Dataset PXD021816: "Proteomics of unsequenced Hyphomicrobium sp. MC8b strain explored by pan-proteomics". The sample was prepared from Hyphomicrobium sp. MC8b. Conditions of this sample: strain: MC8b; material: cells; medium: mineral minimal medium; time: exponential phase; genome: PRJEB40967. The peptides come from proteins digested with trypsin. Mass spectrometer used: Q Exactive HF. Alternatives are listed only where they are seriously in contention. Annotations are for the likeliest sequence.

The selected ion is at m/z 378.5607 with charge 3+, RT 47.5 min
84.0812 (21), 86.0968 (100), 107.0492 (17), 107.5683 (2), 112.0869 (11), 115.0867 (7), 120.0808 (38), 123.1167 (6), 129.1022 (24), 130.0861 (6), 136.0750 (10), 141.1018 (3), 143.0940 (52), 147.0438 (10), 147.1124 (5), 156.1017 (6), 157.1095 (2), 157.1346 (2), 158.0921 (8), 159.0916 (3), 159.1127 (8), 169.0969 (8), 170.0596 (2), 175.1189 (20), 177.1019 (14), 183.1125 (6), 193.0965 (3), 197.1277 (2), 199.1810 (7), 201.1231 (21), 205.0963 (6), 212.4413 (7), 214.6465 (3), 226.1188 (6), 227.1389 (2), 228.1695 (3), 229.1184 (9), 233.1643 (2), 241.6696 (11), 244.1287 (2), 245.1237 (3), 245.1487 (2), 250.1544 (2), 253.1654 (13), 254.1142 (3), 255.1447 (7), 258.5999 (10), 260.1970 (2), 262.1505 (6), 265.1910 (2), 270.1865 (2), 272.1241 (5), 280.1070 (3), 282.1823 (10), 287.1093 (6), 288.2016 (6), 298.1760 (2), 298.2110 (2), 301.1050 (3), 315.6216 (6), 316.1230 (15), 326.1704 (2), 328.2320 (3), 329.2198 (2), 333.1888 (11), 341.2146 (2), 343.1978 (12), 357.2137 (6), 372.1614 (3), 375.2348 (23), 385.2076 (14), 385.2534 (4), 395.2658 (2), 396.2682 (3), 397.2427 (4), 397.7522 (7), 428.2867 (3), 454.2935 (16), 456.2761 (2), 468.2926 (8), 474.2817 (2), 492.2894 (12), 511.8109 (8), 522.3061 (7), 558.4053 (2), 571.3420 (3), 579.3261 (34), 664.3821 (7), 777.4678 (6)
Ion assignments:
262.1505	y2
375.2348	y3
522.3061	y4
579.3261	y5
228.1695	b2
343.1978	b3
456.2761	b4
245.1237	y2-NH3
326.1704	b3-NH3
298.1760	b6-NH3^2
428.2867	a4
357.2137	int(KDI)
385.2076	int(DIVG)
474.2817	int(GFIR)
84.0812	Imm-K-NH3
86.0968	Imm-L/I
112.0869	Imm-R-NH3
120.0808	Imm-F
Possible peptides:
1. VKDIVGFIRS - 0.99
Elemental formula: C52H88N14O14
Precursor mass error: -0.2 ppm
Matched intensity: 36%
Cleavages seen: 7 of 9
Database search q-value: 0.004
Neutral mass: 1132.660 Da